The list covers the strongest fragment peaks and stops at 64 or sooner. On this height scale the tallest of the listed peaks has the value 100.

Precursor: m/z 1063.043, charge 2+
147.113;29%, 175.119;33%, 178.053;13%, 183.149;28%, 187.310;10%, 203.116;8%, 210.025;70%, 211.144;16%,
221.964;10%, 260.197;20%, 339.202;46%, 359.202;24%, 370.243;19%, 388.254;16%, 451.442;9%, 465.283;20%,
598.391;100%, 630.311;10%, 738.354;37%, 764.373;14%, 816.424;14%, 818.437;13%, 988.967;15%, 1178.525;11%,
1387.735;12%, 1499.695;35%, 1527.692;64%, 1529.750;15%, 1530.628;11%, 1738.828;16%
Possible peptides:
1. [Gln->pyro-Glu]-QRQNLDYNYYSVPIQIK	strong, 90%
Explained intensity: 61% | Bonds covered: 6 of 16 | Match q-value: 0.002 | Source protein: Desmocollin-1 (DSC1, Q08554) | Position in protein: 633-649 | Species: Homo sapiens | Precursor neutral mass: 2124.071 Da
Ions assigned:
y5: 598.391
b12: 1527.692
internal PIQ: 339.202
b6: 738.354
a12: 1499.695
y1: 147.113
internal PI-CO: 183.149
y8-H2O^2: 465.283
y2: 260.197
y3-H2O: 370.243
internal PI: 211.144
y3: 388.254
y11: 1387.735
b9: 1178.525

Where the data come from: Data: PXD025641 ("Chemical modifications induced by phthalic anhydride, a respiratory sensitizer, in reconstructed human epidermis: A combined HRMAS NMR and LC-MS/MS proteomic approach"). Origin (species): Homo sapiens. Proteins were digested with trypsin. Acquisition was done on Q Exactive HF.